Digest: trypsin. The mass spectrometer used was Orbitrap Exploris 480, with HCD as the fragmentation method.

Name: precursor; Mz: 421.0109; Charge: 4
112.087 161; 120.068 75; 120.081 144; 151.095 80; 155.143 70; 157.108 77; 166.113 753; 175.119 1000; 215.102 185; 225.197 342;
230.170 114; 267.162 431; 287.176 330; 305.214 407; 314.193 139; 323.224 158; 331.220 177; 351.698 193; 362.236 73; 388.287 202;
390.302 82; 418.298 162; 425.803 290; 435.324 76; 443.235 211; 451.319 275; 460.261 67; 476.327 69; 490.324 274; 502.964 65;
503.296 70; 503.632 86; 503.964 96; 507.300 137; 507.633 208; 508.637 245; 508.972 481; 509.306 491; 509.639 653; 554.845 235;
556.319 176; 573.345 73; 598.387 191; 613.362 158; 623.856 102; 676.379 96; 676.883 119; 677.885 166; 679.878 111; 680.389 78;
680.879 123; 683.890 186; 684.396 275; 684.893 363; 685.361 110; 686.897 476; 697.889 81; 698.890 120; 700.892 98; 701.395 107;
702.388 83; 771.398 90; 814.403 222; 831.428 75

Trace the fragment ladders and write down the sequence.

A neutral mass of 1680.014 Da follows from the precursor at m/z 421.0109 with charge 4+.

In the y series, reading runs from the C-terminus and begins at water plus a proton (19.018):
y1 175.119: +156.101 = R
y2 331.220: +156.101 = R
y3 460.261: +129.041 = E
y4 573.345: +113.084 = L/I
y5 702.388: +129.043 = E
y6 831.428: +129.040 = E
Subtracting the last y ion from MH+: 849.59 = a gap consistent with K(+304.21) + L/I, after taking off the terminal +304.21

Result: [849.59 Da]EELERR, incomplete where a mass is shown. Mass does not tell L from I, so L stands for either.

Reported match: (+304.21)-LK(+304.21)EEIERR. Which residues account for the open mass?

Gap 849.59 -> (+304.21)-LK(+304.21) (849.593)
Whole peptide: calculated 1680.018 Da, measured 1680.014.

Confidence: secure
Annotated peaks:
immonium R-17: 112.087
y(1)-18: 157.108
y(2)^2: 166.113
y(1): 175.119
y(4)^2: 287.176
whole tag: 305.214
y(2)-17: 314.193
y(2): 331.220
y(5)^2: 351.698
a(1): 390.302
b(1): 418.298
b(2)^2: 425.803
y(3)-17: 443.235
y(3): 460.261
b(3)^2: 490.324
b(4)^2: 554.845
y(4)-17: 556.319
y(4): 573.345
y(7)-17^2: 623.856
y(5)-17: 685.361
y(5): 702.388
y(6)-17: 814.403
y(6): 831.428